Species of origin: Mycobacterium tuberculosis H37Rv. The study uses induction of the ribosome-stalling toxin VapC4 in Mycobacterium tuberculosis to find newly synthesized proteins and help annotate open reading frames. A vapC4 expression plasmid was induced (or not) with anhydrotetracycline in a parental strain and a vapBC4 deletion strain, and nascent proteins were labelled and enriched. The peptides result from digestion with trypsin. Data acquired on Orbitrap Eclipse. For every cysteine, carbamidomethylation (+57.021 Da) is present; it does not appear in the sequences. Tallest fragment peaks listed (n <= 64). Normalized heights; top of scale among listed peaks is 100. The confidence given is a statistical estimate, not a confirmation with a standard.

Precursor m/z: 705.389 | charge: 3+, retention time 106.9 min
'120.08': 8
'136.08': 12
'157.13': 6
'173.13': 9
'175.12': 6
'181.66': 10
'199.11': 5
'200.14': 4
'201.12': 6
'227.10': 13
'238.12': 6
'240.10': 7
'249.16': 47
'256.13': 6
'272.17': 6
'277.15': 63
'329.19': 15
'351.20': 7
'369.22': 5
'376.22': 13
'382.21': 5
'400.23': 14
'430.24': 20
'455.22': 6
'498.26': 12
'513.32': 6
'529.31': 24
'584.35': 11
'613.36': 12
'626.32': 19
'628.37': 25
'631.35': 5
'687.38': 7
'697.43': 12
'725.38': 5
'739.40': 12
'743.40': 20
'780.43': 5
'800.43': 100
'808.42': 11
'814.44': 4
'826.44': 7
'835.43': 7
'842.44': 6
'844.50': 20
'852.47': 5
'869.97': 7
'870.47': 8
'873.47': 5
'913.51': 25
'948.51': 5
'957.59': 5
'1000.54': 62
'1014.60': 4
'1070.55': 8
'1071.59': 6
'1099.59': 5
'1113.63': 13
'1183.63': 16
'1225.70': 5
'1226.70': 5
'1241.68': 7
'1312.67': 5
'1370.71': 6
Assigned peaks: 136.08 Imm-Y, 173.13 int SI-CO, 175.12 y1, 201.12 int SI, 238.12 int PAS-H2O, 249.16 a2, 256.13 int PAS, 272.17 y2, 277.15 b2, 329.19 y3, 369.22 int PASI, 376.22 b3, 430.24 y4, 498.26 int PASIE, 529.31 y5, 626.32 int PASIEQ, 628.37 y6, 631.35 b6, 743.40 y7, 800.43 y8, 869.97 y17²⁺, 870.47 y17²⁺ M+1, 873.47 b8, 913.51 y9, 1000.54 y10, 1113.63 y11, 1183.63 b11-H2O, 1241.68 y12
First choice: LYVPASIEQISLGDVVTGPR
Conf.: 0.99
PTMs: none; Calculated monoisotopic mass: 2113.1419 Da; Explained intensity: 68%; Cleavages seen: 15 of 19; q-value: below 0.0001; Organism: Mycobacterium tuberculosis; Residues the ladder does not order: L1-Y2, P4-S6, I7-E8
Probably mixed in: AIGPGGLFLALPGAR/2 at m/z 705.42, with 400.23 y4, 513.32 y5, 584.35 y6, 697.43 y7, 844.50 y8, 957.59 y9, 1014.60 y10